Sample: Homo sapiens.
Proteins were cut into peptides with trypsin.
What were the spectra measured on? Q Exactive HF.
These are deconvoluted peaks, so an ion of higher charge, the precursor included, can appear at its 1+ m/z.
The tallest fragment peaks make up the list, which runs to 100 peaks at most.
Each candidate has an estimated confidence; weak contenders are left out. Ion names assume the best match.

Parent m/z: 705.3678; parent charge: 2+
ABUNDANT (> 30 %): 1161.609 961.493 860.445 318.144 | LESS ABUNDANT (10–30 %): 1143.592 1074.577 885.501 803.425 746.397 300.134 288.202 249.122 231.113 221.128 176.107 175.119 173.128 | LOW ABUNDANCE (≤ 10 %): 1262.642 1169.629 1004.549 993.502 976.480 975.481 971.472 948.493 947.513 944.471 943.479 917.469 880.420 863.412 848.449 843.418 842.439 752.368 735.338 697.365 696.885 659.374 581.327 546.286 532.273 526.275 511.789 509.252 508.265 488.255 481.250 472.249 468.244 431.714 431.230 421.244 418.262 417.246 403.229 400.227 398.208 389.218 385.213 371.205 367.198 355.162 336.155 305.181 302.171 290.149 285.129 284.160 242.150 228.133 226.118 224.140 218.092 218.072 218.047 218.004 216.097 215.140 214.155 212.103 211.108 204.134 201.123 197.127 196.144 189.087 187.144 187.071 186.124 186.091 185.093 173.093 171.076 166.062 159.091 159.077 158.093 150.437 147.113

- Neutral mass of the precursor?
  By the relation M = (m/z − 1.00728) × 2, M is 1408.721 Da.

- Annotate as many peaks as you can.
  961.493 (y9), 860.445 (y8), 1161.609 (y11), 318.144 (b3-18), 221.128 (a2), 803.425 (y7), 231.113 (b2-18), 1074.577 (y10), 288.202 (y2), 249.122 (b2), 173.128 (internal SL-28), 175.119 (y1), 1143.592 (y11-18), 746.397 (y6), 284.160 (internal TSL-18), 417.246 (y3), 201.123 (internal SL), 659.374 (y5), 546.286 (y4), 215.140 (internal LT), 481.250 (y9^2), 943.479 (y9-18), 336.155 (b3), 158.093 (y1-17), 302.171 (internal TSL), 159.077 (internal TG), 472.249 (y9-18^2), 171.076 (internal TS-18), 431.230 (b4-18), 843.418 (y8-17), 842.439 (y8-18), 197.127 (internal LT-18), 189.087 (internal TS), 944.471 (y9-17), 187.144 (internal LT-28), 216.097 (internal TGG), 975.481 (b10-18), 532.273 (b5-18)

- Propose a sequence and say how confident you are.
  {"FTSLTGGSLEELR": "firm, 99%"}

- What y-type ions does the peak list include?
  y1, y2, y3, y4, y5, y6, y7, y8, y9, y10 and y11.

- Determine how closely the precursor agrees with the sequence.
  From the calculated m/z, 705.3672, an error of +0.9 ppm follows.